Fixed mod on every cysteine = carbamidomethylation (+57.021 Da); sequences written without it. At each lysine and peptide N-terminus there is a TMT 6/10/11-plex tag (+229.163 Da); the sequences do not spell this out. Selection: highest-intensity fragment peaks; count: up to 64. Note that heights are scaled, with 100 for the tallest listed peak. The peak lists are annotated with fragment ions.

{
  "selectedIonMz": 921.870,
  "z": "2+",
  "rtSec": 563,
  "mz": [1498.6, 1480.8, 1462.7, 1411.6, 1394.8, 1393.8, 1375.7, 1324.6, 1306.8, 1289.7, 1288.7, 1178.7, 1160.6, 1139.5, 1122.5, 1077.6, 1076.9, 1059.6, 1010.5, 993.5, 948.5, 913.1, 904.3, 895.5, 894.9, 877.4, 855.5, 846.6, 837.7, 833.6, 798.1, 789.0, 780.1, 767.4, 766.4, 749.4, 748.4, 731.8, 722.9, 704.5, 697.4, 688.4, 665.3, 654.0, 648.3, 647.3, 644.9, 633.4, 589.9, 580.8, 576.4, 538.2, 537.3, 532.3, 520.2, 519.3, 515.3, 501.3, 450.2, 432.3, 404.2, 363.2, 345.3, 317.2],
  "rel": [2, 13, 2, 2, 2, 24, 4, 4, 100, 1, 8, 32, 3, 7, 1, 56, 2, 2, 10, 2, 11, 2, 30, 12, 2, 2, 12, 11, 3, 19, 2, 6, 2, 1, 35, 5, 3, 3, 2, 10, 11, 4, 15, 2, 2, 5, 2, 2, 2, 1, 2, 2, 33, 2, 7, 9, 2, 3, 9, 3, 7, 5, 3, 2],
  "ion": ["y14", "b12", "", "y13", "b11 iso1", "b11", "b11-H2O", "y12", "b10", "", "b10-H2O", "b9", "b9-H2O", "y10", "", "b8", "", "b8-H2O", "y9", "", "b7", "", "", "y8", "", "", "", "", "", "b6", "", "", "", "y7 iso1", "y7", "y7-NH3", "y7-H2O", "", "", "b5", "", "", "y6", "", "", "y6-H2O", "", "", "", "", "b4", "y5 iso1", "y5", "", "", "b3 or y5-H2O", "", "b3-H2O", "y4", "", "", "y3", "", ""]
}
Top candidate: DSSGQEDETQSSNDD
Confidence in the match: 0.99
Other candidates: nothing close
Modified residues: only the fixed ones; Protein: Mesoderm induction early response protein 1 (MIER1, Q8N108); Protein positions: 120-134; Residues the ladder does not order: N13-D15

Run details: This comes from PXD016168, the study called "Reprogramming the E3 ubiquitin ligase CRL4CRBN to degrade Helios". Species: Homo sapiens. Recorded for this sample: run type: fraction series; strain: Jurkat; material: cells; health: T-cell acute lymphoblastic leukemia cell line; time: 4 hours; tmt channels: vehicle (DMSO) x3, ALV1 1 µM, ALV2 1 µM; fraction: 21. The peptides come from proteins digested with trypsin. Mass spectrometer: Orbitrap Fusion Lumos. Fragmentation method: CID. Fragments were measured at unit resolution, so match them within 0.5 m/z.